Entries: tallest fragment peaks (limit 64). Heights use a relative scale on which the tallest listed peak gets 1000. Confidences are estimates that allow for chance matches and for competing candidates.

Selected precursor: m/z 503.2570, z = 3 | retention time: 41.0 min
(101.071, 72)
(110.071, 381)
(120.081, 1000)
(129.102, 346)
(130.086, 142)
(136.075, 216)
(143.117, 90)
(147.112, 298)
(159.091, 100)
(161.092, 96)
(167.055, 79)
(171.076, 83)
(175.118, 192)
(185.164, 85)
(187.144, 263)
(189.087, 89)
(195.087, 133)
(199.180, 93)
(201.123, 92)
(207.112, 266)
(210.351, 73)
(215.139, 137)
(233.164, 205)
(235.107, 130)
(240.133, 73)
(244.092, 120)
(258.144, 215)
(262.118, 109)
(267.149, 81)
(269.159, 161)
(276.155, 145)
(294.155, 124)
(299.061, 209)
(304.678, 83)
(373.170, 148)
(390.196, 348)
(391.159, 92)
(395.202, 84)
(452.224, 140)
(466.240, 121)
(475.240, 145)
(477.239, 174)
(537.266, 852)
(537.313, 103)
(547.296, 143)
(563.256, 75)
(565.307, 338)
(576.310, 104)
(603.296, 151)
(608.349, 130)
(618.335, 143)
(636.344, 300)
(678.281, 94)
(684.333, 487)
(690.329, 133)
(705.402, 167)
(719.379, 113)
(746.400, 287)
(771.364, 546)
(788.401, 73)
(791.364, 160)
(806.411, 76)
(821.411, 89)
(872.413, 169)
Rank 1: VGHTGLATSFFNEK - very high
Modified residues: none; Formula: C68H102N18O21; Intensity explained: 67%; Backbone bonds with an ion: 11 of 13; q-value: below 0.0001; Protein match: RNA helicase (LOC116291799, A0A6P8HGB7); Protein positions: 539-552; Measured neutral mass: 1506.749 Da
Interpreted peaks:
| m/z | ion |
|---|---|
| 110.071 | imm. H |
| 120.081 | imm. F |
| 129.102 | a2 |
| 130.086 | y1-NH3 |
| 147.112 | y1 |
| 161.092 | TS-CO internal |
| 171.076 | TS-H2O internal |
| 189.087 | TS internal |
| 195.087 | GH internal |
| 207.112 | SF-CO internal |
| 235.107 | SF internal |
| 244.092 | NE internal |
| 258.144 | y2-H2O |
| 262.118 | FN internal |
| 276.155 | y2 |
| 294.155 | b3 |
| 373.170 | y3-NH3 |
| 390.196 | y3 |
| 391.159 | FNE internal |
| 395.202 | b4 |
| 452.224 | b5 |
| 477.239 | b10-H2O²⁺ |
| 537.266 | y4 |
| 537.313 | a6 |
| 547.296 | b6-H2O |
| 565.307 | b6 |
| 608.349 | a7 |
| 618.335 | b7-H2O |
| 636.344 | b7 |
| 684.333 | y5 |
| 719.379 | b8-H2O |
| 771.364 | y6 |
| 806.411 | b9-H2O |
| 872.413 | y7 |

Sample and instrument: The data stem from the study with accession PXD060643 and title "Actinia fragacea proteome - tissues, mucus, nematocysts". Organism of origin: Actinia fragacea. Sample conditions: material: nematocysts; extract: SDT buffer protein extract, trypsin digest. Digestion was done with trypsin. Mass spectrometer used: Q Exactive HF.